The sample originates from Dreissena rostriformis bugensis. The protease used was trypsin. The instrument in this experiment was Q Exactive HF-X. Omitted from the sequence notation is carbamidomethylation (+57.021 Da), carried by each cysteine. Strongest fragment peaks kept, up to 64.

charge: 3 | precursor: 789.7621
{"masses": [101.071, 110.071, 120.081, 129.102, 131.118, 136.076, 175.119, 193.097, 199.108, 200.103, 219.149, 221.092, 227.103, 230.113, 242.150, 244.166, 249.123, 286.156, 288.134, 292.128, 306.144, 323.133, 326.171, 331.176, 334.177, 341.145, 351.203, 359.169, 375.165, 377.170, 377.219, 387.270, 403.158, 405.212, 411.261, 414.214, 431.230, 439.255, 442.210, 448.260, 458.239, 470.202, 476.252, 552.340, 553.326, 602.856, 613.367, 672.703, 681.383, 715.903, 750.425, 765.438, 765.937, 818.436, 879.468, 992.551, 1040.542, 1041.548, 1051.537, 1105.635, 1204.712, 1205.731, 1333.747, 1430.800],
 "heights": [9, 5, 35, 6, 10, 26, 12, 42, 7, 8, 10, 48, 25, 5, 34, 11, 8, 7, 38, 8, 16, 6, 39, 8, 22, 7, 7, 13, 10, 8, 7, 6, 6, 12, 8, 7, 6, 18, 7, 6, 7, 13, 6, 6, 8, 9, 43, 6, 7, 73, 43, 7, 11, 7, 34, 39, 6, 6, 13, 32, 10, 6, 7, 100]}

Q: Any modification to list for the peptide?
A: The answer is no.

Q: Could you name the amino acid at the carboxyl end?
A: That is arginine (R).

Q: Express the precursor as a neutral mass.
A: In daltons, 2366.264, from (m/z − 1.00728) × 3.

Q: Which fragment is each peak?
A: 175.12 y1; 387.27 y3; 613.37 y5; 750.43 y6; 879.47 y7; 992.55 y8; 1105.64 y9; 553.33 y9++; 1204.71 y10; 602.86 y10++; 1333.75 y11; 1430.80 y12; 715.90 y12++; 765.44 y13++; 221.09 b2; 334.18 b3; 431.23 y7-H2O++; 193.10 a2; 199.11 int PE-CO; 200.10 int QA; 227.10 int PE; 230.11 int AGT; 242.15 int LQ; 249.12 int TF; 288.13 int GTF-H2O; 306.14 int GTF; 326.17 int VPE; 405.21 int YLQ; 439.26 int PEVI; 476.25 int YLQA; 552.34 int PEVII; 681.38 int PEVIIE; 101.07 imm(Q); 110.07 imm(H); 120.08 imm(F); 136.08 imm(Y); 765.94 y13++ 13C

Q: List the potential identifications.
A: GYLQAGTFVPEVIIEHPELVR
Confidence: 0.99

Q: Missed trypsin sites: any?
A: There are none.